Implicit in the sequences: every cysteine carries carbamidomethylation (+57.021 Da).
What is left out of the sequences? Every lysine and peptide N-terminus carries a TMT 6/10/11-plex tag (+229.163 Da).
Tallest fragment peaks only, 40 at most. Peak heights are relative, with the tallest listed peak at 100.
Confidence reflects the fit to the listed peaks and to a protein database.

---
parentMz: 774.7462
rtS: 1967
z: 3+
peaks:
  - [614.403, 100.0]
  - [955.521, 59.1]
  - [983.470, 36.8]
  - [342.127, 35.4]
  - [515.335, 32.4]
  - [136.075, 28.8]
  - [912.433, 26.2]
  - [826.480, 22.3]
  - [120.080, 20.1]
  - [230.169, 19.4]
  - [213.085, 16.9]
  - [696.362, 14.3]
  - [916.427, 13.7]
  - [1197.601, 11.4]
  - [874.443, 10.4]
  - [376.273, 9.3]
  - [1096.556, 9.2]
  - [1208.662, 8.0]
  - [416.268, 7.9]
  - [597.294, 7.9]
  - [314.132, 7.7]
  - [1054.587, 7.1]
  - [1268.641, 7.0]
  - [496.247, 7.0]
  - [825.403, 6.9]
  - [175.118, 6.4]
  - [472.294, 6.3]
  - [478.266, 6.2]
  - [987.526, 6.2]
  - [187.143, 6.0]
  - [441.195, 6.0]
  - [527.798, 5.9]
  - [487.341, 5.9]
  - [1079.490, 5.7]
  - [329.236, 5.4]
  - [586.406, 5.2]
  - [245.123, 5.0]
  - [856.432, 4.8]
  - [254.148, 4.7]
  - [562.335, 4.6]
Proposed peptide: VSVVPDEVATIASEVTSFSR
Match probability: 99%
Mods: only the fixed ones | Mass error: -6.4 ppm | Share of listed intensity explained: 80% | Bond coverage: 16 of 19 | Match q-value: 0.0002 | Residues the ladder does not order: P5-D6, S17-S19
Interpreted peaks: b4 614.40 | b7 955.52 | y9 983.47 | internal PDE 342.13 | b3 515.34 | y8 912.43 | b6 826.48 | immonium F 120.08 | intact tag 230.17 | internal PD 213.09 | y6 696.36 | y11 1197.60 | y10 1096.56 | b10-H2O 1208.66 | b2 416.27 | y5 597.29 | b8 1054.59 | y12 1268.64 | y4 496.25 | y7 825.40 | y1 175.12 | internal VPDE 441.20 | a3 487.34 | b1 329.24 | a4 586.41 | y2-NH3 245.12

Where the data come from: The protein sample was treated with trypsin for digestion. Fragmentation was done with HCD.